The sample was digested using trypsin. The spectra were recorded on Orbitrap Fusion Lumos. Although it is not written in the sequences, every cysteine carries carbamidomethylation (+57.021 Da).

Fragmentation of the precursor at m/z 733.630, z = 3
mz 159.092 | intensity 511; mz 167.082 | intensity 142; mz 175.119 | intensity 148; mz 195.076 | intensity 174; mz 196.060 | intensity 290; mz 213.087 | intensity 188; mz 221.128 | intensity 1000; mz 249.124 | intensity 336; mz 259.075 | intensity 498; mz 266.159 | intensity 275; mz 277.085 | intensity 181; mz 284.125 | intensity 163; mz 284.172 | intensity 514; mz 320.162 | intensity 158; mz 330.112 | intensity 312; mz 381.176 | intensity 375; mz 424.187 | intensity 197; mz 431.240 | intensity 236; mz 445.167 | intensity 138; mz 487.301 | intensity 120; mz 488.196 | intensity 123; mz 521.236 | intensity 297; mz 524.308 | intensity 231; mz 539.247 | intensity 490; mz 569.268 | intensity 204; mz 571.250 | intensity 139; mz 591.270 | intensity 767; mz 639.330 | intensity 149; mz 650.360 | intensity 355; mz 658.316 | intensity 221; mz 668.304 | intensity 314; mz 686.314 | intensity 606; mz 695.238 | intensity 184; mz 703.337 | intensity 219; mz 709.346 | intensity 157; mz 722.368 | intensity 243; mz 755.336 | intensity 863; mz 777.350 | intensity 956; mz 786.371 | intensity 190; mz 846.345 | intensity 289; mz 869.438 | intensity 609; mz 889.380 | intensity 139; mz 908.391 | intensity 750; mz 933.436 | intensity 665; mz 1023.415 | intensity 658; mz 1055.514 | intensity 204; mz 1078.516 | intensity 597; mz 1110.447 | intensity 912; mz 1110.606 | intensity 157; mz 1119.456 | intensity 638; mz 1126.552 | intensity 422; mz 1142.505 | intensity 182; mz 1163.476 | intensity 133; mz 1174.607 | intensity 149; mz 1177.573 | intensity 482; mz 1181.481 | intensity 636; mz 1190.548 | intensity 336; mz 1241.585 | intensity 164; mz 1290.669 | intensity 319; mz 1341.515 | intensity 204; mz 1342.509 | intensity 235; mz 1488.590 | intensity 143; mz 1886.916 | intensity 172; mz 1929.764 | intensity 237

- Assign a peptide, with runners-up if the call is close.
  GDPPADGTFCASDMWCFHK (near certain, 99%)

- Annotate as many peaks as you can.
  159.092 imm W
266.159 y2-H2O
284.125 int(PAD)
284.172 y2
381.176 int(DPPA)
431.240 y3
445.167 int(CFH)
539.247 int(PPADGT)
591.270 y4
777.350 y5
908.391 y6
1023.415 y7
1110.447 y8
1163.476 y9-H2O
1181.481 y9
1341.515 y10
1342.509 y10+i
1488.590 y11
1929.764 y16
Probable second peptide in the scan: EM[Oxidation]AWFM[Oxidation]DTYIK, charge 2, m/z 733.82; its peaks: b2 277.085, y4 524.308, y5 639.330, y6 786.371, y7 933.436, y9 1190.548